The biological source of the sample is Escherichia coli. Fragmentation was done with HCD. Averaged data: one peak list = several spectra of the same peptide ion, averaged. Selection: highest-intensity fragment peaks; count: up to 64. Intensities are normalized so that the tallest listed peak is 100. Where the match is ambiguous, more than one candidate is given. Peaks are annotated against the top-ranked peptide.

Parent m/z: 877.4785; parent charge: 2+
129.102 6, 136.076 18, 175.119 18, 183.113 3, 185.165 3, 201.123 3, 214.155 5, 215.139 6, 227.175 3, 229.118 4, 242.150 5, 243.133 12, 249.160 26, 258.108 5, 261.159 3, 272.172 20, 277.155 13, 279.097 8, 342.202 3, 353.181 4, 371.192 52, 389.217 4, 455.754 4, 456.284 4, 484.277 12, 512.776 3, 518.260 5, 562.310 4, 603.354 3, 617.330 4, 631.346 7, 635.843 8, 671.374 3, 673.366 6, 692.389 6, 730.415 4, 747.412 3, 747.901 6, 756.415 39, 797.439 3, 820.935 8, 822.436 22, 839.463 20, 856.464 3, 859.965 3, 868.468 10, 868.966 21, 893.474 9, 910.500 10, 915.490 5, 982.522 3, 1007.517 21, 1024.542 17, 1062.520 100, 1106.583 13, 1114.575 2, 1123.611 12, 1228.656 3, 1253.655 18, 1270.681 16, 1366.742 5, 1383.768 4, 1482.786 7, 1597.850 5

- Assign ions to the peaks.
    175.119 y1 +R
  272.172 y2 +P
  671.374 y5 +GWR
  839.463 y7 +PA
  910.500 y8 +A
  455.754 y8++
  1024.542 y9 +N
  512.776 y9++
  1123.611 y10 +V
  562.310 y10++
  1270.681 y11 +F
  635.843 y11++
  1383.768 y12 +I
  692.389 y12++
  756.415 y13++ +Q
  820.935 y14++ +E
  243.133 b2 +IE
  371.192 b3 +Q
  484.277 b4 +I
  631.346 b5 +F
  730.415 b6 +V
  915.490 b8 +NA
  1482.786 b13
  822.436 y7-NH3
  893.474 y8-NH3
  1007.517 y9-NH3
  1106.583 y10-NH3
  1253.655 y11-NH3
  1366.742 y12-NH3
  747.901 y13-NH3++
  353.181 b3-H2O
  215.139 a2
  456.284 a4
  603.354 a5
  868.468 parent-H2O++
  868.966 parent-NH3++
  214.155 QI-CO internal
  242.150 QI internal
  258.108 EQ internal
  261.159 IF internal
  389.217 QIF internal
  518.260 EQIF internal

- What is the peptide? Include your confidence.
  1. IEQIFVNAPAGWRPR [very high, 99%]

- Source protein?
  Glutamate synthase [NADPH] large chain (gltB, P09831), residues 137 to 151.

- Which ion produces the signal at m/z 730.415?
  m/z: 730.415 | Ion: b6 | Description: the first 6 residues (IEQIFV), charge 1+